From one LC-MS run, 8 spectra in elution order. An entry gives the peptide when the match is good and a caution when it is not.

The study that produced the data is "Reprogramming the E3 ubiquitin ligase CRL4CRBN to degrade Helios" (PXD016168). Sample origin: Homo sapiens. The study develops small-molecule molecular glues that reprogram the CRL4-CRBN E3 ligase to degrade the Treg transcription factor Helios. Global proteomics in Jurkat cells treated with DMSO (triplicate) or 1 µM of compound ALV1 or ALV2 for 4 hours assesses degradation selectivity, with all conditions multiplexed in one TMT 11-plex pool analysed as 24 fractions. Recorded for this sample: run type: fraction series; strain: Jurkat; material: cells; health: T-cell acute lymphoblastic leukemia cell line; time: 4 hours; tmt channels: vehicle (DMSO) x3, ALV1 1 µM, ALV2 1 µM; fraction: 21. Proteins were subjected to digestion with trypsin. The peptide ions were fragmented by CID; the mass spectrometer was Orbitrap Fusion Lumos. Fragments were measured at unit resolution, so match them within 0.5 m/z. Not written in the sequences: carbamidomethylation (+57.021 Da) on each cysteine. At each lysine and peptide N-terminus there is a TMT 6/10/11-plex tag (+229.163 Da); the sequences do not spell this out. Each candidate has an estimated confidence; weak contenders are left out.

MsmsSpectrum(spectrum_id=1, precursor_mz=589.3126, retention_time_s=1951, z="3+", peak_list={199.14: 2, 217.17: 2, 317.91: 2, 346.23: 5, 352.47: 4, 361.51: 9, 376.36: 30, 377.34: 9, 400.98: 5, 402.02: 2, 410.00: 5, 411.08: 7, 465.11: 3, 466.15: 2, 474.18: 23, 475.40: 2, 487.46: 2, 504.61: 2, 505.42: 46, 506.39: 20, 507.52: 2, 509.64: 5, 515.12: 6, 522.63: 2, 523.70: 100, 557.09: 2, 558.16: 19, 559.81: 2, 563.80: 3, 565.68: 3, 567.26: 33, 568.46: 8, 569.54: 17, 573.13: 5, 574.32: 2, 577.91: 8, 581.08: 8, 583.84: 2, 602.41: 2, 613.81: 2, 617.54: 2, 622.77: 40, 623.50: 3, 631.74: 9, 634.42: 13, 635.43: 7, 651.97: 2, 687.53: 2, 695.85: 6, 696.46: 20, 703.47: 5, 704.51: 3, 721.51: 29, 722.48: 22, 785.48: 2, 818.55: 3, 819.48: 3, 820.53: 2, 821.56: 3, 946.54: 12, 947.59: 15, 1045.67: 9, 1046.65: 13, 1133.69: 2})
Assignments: 376.36 y1, 505.42 y2, 634.42 y3, 317.91 y3++, 721.51 y4, 361.51 y4++, 602.41 b4, 818.55 b6, 410.00 b6++, 946.54 b7, 1045.67 b8, 523.70 b8++, 567.26 b9++, 631.74 b10++, 695.85 b11++, 703.47 y4-H2O, 400.98 b6-H2O++, 558.16 b9-H2O++, 622.77 b10-H2O++, 377.34 y1 M+1, 506.39 y2 M+1, 635.43 y3 M+1
Rank 1: VGESSEQVSEEK - very high
Formula: C68[13C]8H126N16[15N]2O29; Theoretical neutral mass: 1764.9147 Da; Intensity explained: 65%; Bond coverage: 7 of 11; Organism: Homo sapiens

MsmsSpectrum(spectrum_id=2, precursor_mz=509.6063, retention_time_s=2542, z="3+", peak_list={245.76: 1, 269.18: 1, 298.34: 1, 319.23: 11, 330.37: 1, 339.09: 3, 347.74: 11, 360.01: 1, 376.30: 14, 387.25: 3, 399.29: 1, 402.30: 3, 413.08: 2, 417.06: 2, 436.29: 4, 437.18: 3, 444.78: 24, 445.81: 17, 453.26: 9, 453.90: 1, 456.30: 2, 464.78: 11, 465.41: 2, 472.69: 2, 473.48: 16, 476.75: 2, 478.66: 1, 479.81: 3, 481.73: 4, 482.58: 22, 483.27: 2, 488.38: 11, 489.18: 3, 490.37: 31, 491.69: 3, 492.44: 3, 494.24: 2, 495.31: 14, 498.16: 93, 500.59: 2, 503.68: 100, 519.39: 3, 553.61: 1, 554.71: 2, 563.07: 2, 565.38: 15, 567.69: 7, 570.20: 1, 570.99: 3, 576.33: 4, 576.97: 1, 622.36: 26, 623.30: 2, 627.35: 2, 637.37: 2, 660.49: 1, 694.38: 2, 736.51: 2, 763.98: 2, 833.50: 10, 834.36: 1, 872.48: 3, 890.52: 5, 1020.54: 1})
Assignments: 376.30 y1, 490.37 y2, 637.37 y3, 319.23 y3++, 694.38 y4, 347.74 y4++, 453.26 y6++, 481.73 y7++, 402.30 b2, 565.38 b3, 622.36 b4, 833.50 b6, 890.52 b7, 519.39 b8++, 576.33 b9++, 872.48 b7-H2O, 473.48 y7-NH3++ or y2-NH3, 503.68 precursor-H2O+++, 623.30 b4 M+1, 834.36 b6 M+1
Rank 1: TAYGPNGM[Oxidation]NK - very high
Formula: C60[13C]8H109N15[15N]2O20S; Theoretical neutral mass: 1525.7965 Da; Intensity explained: 50%; Bond coverage: 7 of 9; Organism: Homo sapiens

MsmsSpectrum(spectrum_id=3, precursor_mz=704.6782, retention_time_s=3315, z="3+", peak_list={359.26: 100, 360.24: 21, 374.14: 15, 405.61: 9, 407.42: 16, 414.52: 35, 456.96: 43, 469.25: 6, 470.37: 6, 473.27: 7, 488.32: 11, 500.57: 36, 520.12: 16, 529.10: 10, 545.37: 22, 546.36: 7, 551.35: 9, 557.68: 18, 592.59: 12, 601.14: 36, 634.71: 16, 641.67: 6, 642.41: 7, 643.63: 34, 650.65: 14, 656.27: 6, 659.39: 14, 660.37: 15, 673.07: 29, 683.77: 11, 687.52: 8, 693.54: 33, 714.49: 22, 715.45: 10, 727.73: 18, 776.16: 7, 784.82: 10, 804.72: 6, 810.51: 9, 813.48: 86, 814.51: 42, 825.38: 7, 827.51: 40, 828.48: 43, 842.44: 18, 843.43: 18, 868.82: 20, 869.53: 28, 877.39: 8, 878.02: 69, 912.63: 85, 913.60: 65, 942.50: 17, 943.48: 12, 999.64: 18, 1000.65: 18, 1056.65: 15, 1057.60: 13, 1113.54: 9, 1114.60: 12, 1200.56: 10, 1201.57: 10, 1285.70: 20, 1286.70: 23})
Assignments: 359.26 y3, 488.32 y4, 545.37 y5, 659.39 y6, 827.51 y8, 414.52 y8++, 942.50 y9, 1113.54 y11, 557.68 y11++, 1200.56 y12, 601.14 y12++, 650.65 y13++, 551.35 b3, 714.49 b4, 813.48 b5, 912.63 b6, 456.96 b6++, 999.64 b7, 500.57 b7++, 1285.70 b10, 643.63 b10++, 727.73 b12++, 784.82 b13++, 877.39 b15++, 642.41 y6-NH3, 810.51 y8-NH3, 529.10 y10++ or b8++, 1056.65 b8 or y10, 360.24 y3 M+1, 546.36 y5 M+1, 715.45 b4 M+1, 814.51 b5 M+1, 943.48 y9 M+1
Rank 1: ASYYVVSGNDPANGEPSR - very high
Formula: C88[13C]4H139N24[15N]O32; Theoretical neutral mass: 2111.0123 Da; Intensity explained: 60%; Bond coverage: 11 of 17; Organism: Homo sapiens

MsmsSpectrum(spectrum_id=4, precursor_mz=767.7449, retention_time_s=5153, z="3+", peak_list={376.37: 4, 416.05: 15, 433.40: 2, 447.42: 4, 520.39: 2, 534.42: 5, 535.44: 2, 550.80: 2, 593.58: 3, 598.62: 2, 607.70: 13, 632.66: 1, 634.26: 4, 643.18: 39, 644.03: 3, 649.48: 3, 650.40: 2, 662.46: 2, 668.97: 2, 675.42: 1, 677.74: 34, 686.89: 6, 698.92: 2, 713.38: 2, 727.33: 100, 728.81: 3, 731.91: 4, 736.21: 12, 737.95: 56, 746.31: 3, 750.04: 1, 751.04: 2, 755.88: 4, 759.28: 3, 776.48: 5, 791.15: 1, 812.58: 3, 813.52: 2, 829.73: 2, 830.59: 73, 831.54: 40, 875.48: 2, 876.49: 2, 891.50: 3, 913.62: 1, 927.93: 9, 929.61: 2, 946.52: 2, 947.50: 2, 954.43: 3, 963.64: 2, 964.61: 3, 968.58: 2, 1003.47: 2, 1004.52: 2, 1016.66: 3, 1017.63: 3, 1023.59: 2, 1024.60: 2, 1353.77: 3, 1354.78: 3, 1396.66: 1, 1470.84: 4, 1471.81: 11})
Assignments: 929.61 y11, 607.70 y15++, 643.18 y16++, 634.26 b3, 776.48 b5, 686.89 b13++, 759.28 b5-NH3, 1354.78 b13-H2O, 713.38 b14-H2O++
Rank 1: M[Oxidation]QEAAAVAAAAAAAAAAAVGSVGR - very low

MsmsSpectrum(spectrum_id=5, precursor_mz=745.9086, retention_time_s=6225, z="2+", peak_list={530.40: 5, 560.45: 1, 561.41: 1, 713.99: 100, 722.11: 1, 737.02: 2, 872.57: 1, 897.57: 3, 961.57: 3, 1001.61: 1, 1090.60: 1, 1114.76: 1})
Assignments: 530.40 y4, 961.57 b6, 1090.60 b7
Rank 1: M[Oxidation]IEVQDELLR - high
Formula: C61[13C]4H112N15[15N]O21S; Theoretical neutral mass: 1489.8013 Da; Intensity explained: 8%; Bond coverage: 2 of 9; Organism: Homo sapiens

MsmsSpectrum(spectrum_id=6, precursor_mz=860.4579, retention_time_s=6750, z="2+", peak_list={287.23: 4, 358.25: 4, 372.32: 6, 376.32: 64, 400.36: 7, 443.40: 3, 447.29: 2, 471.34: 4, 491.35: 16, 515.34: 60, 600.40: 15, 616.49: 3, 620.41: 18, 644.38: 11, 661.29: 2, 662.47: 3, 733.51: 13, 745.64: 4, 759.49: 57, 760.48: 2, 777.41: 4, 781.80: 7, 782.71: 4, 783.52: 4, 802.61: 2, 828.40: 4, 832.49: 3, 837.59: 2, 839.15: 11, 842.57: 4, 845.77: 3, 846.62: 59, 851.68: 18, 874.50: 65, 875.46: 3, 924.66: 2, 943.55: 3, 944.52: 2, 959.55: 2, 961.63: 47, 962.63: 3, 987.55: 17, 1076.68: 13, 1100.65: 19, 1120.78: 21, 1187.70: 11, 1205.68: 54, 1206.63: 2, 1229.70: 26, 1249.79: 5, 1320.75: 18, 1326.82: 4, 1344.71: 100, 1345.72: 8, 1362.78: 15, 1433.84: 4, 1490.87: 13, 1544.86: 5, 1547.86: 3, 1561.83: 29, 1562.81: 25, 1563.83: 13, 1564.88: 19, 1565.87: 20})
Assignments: 376.32 y1, 491.35 y2, 620.41 y3, 733.51 y4, 846.62 y5, 961.63 y6, 1076.68 y7, 1205.68 y8, 1320.75 y9, 1433.84 y10, 287.23 b1, 400.36 b2, 515.34 b3, 644.38 b4, 759.49 b5, 874.50 b6, 987.55 b7, 1100.65 b8, 1229.70 b9, 1344.71 b10, 358.25 y1-H2O, 943.55 y6-H2O, 1187.70 y8-H2O, 1326.82 b10-H2O, 372.32 a2, 616.49 a4, 959.55 a7, 851.68 precursor-H2O++, 760.48 b5 M+1, 875.46 b6 M+1, 962.63 y6 M+1, 1206.63 y8 M+1, 1345.72 b10 M+1
Rank 1: GIDEDDLLEDK - very high
Formula: C68[13C]8H124N14[15N]2O28; Theoretical neutral mass: 1718.8980 Da; Intensity explained: 74%; Bond coverage: 10 of 10; Organism: Homo sapiens

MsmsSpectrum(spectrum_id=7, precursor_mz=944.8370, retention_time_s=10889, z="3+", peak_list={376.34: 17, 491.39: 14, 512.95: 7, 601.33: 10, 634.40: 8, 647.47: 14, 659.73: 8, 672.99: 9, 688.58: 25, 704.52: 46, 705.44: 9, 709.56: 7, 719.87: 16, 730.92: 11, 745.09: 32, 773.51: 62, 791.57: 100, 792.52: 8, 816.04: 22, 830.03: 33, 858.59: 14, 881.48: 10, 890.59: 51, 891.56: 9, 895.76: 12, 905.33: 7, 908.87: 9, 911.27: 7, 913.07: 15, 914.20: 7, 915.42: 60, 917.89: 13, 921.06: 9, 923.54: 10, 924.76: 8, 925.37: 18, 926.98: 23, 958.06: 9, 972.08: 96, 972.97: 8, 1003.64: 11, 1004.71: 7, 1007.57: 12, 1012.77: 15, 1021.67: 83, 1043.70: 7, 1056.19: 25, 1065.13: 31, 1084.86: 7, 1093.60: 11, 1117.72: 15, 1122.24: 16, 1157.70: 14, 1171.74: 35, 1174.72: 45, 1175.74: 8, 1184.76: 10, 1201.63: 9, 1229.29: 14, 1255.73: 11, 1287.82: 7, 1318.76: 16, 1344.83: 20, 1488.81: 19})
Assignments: 376.34 y1, 491.39 y2, 647.47 y4, 704.52 y5, 791.57 y6, 890.59 y7, 1003.64 y8, 1117.72 y9, 1174.72 y10, 1287.82 y11, 1344.83 y12, 672.99 y12++, 905.33 y16++, 709.56 b5, 512.95 b8++, 1318.76 b10, 688.58 b11++, 1488.81 b12, 745.09 b12++, 773.51 b13++, 830.03 b14++, 858.59 b15++, 915.42 b16++, 972.08 b17++, 1021.67 b18++, 1065.13 b19++, 1093.60 b20++, 1122.24 b21++, 1229.29 b23++, 1157.70 y10-NH3, 1012.77 b18-H2O++, 1056.19 b19-H2O++, 1084.86 b20-H2O++, 1171.74 b22++ or b9, 705.44 y5 M+1, 792.52 y6 M+1, 891.56 y7 M+1, 1004.71 y8 M+1, 1175.74 y10 M+1
Rank 1: GHTLAGEEFM[Oxidation]GLGLGNLVSGGVDK - very high
Formula: C118[13C]8H204N30[15N]2O39S; Theoretical neutral mass: 2831.4893 Da; Intensity explained: 78%; Bond coverage: 16 of 23; Organism: Homo sapiens

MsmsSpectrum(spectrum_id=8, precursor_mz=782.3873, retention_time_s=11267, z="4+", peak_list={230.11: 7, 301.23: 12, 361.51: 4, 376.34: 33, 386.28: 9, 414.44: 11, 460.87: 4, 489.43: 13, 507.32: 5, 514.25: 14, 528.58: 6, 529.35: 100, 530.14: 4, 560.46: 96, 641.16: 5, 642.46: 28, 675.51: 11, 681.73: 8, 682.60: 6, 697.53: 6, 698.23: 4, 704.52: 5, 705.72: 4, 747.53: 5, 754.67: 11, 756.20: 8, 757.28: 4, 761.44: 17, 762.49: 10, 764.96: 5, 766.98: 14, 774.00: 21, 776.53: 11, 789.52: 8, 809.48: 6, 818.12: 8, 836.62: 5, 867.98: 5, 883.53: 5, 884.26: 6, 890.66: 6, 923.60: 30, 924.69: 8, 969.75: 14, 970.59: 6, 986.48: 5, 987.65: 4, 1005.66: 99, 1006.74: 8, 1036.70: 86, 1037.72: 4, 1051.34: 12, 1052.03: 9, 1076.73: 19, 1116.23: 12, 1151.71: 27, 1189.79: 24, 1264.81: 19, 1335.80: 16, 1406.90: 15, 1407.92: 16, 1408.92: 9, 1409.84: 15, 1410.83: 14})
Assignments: 376.34 y1, 507.32 y2, 460.87 y5++, 697.53 y9++, 818.12 y11++, 883.53 y12++, 969.75 y14++, 1051.34 y15++, 514.25 b7++, 1189.79 b8, 681.73 b10++, 489.43 y2-H2O
Rank 1: M[Oxidation]VHNGIEYGDMQLICEAYHLMK - very high
Formula: C131[13C]8H218N32[15N]2O39S4; Theoretical neutral mass: 3125.5212 Da; Intensity explained: 14%; Bond coverage: 8 of 21; Organism: Homo sapiens